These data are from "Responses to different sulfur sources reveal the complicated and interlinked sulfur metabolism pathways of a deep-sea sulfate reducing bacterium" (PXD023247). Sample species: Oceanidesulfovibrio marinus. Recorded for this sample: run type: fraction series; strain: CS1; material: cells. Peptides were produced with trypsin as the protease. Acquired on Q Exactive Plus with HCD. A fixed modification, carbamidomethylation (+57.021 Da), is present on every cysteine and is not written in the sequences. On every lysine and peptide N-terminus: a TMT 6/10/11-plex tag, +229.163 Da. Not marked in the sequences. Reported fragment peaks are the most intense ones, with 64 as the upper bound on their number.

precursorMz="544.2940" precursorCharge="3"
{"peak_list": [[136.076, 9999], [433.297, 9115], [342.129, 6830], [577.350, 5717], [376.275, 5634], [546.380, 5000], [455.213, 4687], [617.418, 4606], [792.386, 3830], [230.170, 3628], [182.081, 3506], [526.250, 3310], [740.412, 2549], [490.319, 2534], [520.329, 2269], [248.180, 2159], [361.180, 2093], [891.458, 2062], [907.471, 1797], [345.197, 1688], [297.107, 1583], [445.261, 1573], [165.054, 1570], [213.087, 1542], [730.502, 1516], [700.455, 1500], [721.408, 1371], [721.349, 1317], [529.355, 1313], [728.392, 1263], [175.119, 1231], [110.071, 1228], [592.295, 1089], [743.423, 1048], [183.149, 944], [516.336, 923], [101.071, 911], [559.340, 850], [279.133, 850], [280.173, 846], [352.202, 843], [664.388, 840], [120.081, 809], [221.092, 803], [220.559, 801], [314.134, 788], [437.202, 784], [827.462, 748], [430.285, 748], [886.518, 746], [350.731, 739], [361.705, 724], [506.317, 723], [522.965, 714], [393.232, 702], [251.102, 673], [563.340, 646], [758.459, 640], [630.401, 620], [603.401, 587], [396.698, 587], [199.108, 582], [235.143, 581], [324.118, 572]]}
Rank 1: TM(ox)WGAVYGSGK [near certain]
Modifications: oxidation on M2
Source protein: Rhodanese domain-containing protein (DQK91_09835, A0A6P1ZHS7)
Residues: 283-293
Organism: Oceanidesulfovibrio marinus
Order not fixed by the main ion series: T1-G4
Assigned peaks:
  136.08 Y immonium
  433.30 y2
  577.35 y4
  376.28 y1
  792.39 b5
  230.17 intact tag
  740.41 y5
  520.33 y3
  891.46 b6
  721.35 b4
  728.39 b5-64
  559.34 y4-18
  280.17 y4-18^2+
  827.46 b6-64
  361.71 y5-18^2+